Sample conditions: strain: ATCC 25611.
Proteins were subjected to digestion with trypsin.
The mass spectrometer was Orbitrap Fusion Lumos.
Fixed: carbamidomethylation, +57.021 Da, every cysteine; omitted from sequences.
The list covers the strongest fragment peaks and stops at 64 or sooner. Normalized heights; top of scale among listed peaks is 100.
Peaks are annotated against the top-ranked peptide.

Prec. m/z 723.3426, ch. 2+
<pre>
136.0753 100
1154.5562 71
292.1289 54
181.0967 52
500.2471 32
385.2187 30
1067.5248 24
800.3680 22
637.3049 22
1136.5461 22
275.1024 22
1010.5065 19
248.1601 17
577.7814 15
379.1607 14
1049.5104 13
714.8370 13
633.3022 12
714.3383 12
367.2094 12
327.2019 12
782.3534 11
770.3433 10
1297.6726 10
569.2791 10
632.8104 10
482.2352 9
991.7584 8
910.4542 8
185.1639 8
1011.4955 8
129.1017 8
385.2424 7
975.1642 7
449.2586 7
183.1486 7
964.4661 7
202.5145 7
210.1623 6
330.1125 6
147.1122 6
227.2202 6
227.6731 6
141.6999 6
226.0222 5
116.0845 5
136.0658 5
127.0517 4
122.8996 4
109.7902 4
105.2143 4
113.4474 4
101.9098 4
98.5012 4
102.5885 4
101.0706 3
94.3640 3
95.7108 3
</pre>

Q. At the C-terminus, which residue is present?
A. Lysine, symbol K.

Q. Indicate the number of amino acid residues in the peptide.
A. It has 12 residues.

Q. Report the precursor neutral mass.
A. In daltons, 1444.671, from (m/z − 1.00728) × 2.

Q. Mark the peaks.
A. 101.0706 -> imm(Q); 129.1017 -> y1-H2O+; 136.0753 -> imm(Y); 147.1122 -> y1+; 248.1601 -> y2+; 275.1024 -> b2-NH3+; 292.1289 -> b2+; 367.2094 -> y3-H2O+; 379.1607 -> b3+; 385.2187 -> y3+; 482.2352 -> y4-H2O+; 500.2471 -> y4+; 577.7814 -> y10++; 632.8104 -> y11-H2O++; 633.3022 -> y11-NH3++; 637.3049 -> y5+; 714.3383 -> p-H2O++; 714.8370 -> p-H2O++ isotope; 782.3534 -> y6-H2O+; 800.3680 -> y6+; 1010.5065 -> y8+; 1049.5104 -> y9-H2O+; 1067.5248 -> y9+; 1136.5461 -> y10-H2O+; 1154.5562 -> y10+

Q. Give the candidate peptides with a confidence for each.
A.
1. YQSGPIYHDHTK (0.99)

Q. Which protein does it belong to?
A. Capsule assembly Wzi family protein (CTM53_02080, A0AAJ3VDK2), residues 374 to 385 (not unique: other genes encoding it, 12).

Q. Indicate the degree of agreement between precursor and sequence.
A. The m/z should be 723.3440 in theory, so the error is -2.0 ppm.

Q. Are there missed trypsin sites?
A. No missed cleavages.

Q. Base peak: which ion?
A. The peak at m/z 136.0753 comes from imm(Y), that is, the immonium ion of tyrosine.